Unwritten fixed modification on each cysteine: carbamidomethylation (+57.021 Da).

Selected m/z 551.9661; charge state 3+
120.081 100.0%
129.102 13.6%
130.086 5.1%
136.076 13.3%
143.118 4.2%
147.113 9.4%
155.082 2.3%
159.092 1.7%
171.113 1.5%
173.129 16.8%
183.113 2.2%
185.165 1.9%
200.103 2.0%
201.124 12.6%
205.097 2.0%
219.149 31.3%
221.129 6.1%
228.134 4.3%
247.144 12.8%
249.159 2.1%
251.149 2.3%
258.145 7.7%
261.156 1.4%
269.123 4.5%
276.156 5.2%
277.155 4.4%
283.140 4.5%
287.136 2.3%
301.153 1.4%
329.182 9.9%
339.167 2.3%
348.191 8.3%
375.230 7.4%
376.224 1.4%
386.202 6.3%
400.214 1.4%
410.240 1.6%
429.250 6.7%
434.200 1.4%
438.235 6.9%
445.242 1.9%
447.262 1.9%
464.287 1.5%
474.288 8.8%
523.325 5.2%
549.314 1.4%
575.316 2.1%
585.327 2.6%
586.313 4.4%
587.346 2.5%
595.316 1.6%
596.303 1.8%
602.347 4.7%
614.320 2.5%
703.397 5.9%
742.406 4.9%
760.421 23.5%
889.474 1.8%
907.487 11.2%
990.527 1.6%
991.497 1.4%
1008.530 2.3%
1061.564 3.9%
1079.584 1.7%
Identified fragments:
147.113,y1
276.156,y2
375.230,y3
474.288,y4
602.347,y5
703.397,y6
760.421,y7
907.487,y8
1008.530,y9
1079.584,y10
247.144,b2
348.191,b3
447.262,b4
575.316,b5
129.102,y1-18
130.086,y1-17
258.145,y2-18
585.327,y5-17
742.406,y7-18
889.474,y8-18
445.242,y8-18(2+)
990.527,y9-18
991.497,y9-17
1061.564,y10-18
595.316,y11-18(2+)
429.250,b4-18
219.149,a2
173.129,VT-28 internal
183.113,VT-18 internal
200.103,QA internal
201.124,VT internal
205.097,FG internal
228.134,VQ internal
269.123,GTQ-18 internal
283.140,QAT-18 internal
287.136,GTQ internal
301.153,QAT internal
329.182,TVQ internal
386.202,GTQV internal
434.200,FGTQ internal
120.081,Imm-F
Rank 1: FVTVQATFGTQVVEK (prob. 0.99)
PTMs: none | Monoisotopic mass: 1652.8774 Da | Organism: Homo sapiens | Observed mass: 1652.876 Da | Residues the ladder does not order: F1-V2

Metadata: The sample originates from Homo sapiens. The digesting enzyme was trypsin. The measurements used Q Exactive HF as the mass spectrometer and HCD for fragmentation.